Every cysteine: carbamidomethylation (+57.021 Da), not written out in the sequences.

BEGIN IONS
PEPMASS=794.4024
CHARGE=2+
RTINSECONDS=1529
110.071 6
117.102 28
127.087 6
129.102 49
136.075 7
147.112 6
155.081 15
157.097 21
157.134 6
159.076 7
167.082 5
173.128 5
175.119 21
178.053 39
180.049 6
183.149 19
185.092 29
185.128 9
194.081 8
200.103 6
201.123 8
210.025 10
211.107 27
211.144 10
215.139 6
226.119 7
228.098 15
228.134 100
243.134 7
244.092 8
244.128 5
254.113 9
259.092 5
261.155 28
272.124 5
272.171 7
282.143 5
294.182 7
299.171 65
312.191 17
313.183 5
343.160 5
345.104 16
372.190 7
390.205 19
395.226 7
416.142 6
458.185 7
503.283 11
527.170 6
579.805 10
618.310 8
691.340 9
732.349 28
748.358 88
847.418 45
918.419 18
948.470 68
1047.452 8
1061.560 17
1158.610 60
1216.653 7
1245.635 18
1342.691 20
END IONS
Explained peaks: y1 +R at 175.119, y3 +SQ at 390.205, y6 +TAE at 691.340, y7 +G at 748.358, y8 +V at 847.418, y9 +T at 948.470, y10 +L at 1061.560, y11 +P at 1158.610, y11^2+ at 579.805, y12 +S at 1245.635, y13 +P at 1342.691, b2 +AS at 159.076, b4 +SP at 343.160, b3-18 at 228.098, int SSP-18 at 254.113, int SSP at 272.124, int PSP at 282.143, int PLT-18 at 294.182, int PLT at 312.191, int PSPL at 395.226
Rank 1: ASSPSPLTVGTAESQR (0.99)
PTMs: none; Molecular formula: C65H110N20O26; Precursor mass error: +0.1 ppm; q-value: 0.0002; From protein: mRNA-decapping enzyme 1A (Dcp1a, Q91YD3); Protein positions: 541-556; Observed mass: 1586.790 Da; Stretches of unproven order: A1-S2, T11-E13, S14-Q15
Probable co-eluting peptide: VQALEEANNDLENK, charge 2, m/z 793.89; its peaks: y1 at 147.112, b2 at 228.134, y2 at 261.155, b3 at 299.171, y4 at 503.283, y5 at 618.310, y6 at 732.349

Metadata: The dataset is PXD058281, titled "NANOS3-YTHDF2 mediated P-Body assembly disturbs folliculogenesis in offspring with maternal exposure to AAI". Organism of origin: Mus musculus. Sample details: extract: DDX6 immunoprecipitation. Enzyme: trypsin. Which instrument and fragmentation? Q Exactive HF and HCD.